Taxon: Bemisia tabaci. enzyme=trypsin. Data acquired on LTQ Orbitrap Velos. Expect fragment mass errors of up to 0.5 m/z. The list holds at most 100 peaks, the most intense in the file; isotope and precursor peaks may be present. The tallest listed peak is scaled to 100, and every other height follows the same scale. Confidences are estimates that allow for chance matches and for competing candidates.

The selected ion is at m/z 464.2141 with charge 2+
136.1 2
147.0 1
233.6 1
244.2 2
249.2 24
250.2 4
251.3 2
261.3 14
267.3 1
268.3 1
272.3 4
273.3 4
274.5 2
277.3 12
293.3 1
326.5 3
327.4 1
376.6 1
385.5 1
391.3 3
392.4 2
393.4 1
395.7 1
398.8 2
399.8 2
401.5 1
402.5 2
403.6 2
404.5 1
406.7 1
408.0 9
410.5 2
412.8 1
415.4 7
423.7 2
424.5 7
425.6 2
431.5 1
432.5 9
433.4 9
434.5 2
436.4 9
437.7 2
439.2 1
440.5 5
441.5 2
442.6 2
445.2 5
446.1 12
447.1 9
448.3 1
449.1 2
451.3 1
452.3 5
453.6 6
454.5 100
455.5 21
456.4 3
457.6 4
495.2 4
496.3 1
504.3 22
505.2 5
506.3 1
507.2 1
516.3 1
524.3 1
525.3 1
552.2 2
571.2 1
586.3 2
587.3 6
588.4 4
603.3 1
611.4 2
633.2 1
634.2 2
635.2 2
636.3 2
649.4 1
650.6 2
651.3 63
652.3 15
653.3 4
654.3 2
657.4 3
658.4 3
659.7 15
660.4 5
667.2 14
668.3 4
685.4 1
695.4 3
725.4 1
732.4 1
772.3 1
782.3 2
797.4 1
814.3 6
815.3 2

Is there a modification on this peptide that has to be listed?
Yes. Modification(s): oxidation on M3.

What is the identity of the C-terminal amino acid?
K = lysine.

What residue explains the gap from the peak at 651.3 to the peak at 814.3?
The residue mass of tyrosine (Y) is 163.1, which matches the gap of 163.0.

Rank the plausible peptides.
- LYM(ox)AGDNK | 0.99

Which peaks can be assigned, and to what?
261.3 y2
504.3 y5
651.3 y6
814.3 y7
408.0 y7++
277.3 b2
495.2 b4
667.2 b6
415.4 y4-H2O
249.2 a2
136.1 imm Y
496.3 b4 isotope
505.2 y5 isotope
652.3 y6 isotope
668.3 b6 isotope
815.3 y7 isotope

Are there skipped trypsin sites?
None were missed.

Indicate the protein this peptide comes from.
Protein disulfide-isomerase (BEMITA_LOCUS9406, A0A9P0AFJ2), residues 444 to 451.

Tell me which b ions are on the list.
b2, b4 and b6.

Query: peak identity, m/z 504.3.
mz=504.3; ion=y5; description=the last 5 residues (AGDNK), charge 1+